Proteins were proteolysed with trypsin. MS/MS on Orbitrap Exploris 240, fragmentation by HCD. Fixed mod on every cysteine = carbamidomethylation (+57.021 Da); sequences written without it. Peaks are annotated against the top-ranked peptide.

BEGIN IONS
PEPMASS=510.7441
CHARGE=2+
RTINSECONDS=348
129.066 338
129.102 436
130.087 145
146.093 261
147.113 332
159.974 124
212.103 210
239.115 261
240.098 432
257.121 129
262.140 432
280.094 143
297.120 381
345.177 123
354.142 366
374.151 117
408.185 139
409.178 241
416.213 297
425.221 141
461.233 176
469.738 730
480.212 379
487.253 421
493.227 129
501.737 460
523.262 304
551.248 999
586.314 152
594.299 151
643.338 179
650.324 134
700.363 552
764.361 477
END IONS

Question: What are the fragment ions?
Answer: 129.102 is y1-H2O, 130.087 is y1-NH3, 147.113 is y1, 239.115 is b2-H2O, 240.098 is b2-NH3, 257.121 is b2, 262.140 is y2, 297.120 is b3-NH3, 345.177 is y3-CH4SO, 354.142 is b4-NH3, 409.178 is y3, 416.213 is y4-CH4SO, 480.212 is y4, 487.253 is y5-CH4SO, 501.737 is precursor-H2O 2+, 523.262 is b6-H2O, 551.248 is y5, 594.299 is b7-H2O, 643.338 is y7-CH4SO, 650.324 is y6, 700.363 is y8-CH4SO, 764.361 is y8

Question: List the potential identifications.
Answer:
- QQGGVAAM(+15.99)DK, 0.99

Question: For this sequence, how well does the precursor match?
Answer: The calculated value is m/z 510.7426, and the resulting error is +3.0 ppm.

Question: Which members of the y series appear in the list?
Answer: y1, y2, y3, y4, y5, y6 and y8.

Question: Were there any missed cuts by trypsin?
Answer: No.

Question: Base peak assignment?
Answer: Ion y5 is the peak at m/z 551.248: the last 5 residues (AAMDK), charge 1+.